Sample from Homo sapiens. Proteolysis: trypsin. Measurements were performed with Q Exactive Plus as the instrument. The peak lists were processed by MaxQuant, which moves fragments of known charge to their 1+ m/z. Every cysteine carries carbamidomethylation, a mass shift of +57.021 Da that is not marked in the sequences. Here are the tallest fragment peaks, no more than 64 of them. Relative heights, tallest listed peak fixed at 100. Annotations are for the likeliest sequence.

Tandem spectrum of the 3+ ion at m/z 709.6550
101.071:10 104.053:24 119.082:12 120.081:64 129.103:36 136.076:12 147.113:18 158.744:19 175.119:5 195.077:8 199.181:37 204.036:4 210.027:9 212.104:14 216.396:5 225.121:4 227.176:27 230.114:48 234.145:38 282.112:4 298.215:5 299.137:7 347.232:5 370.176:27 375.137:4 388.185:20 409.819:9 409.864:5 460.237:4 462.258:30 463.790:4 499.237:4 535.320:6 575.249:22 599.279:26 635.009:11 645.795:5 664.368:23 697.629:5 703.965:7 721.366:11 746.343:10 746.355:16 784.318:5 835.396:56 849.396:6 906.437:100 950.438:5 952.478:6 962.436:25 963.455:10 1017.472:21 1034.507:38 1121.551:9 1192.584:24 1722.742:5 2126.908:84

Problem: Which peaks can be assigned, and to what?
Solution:
| m/z | ion |
|---|---|
| 147.113 | y1 |
| 234.145 | y2 |
| 347.232 | y3 |
| 462.258 | y4 |
| 721.366 | y6 |
| 835.396 | y7 |
| 906.437 | y8 |
| 1034.507 | y9 |
| 230.114 | b2 |
| 388.185 | b4 |
| 599.279 | b6 |
| 746.343 | b7 |
| 962.436 | b9 |
| 129.103 | y1-H2O |
| 1017.472 | y9-NH3 |
| 1722.742 | y15-NH3 |
| 212.104 | b2-H2O |
| 299.137 | b3-H2O |
| 370.176 | b4-H2O |
| 375.137 | internal-DMQ |
| 575.249 | internal-PNFTD |
| 101.071 | imm Q |
| 104.053 | imm M |
| 120.081 | imm F |

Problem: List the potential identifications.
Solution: TQSAPNFTDMQANCVDISK [high]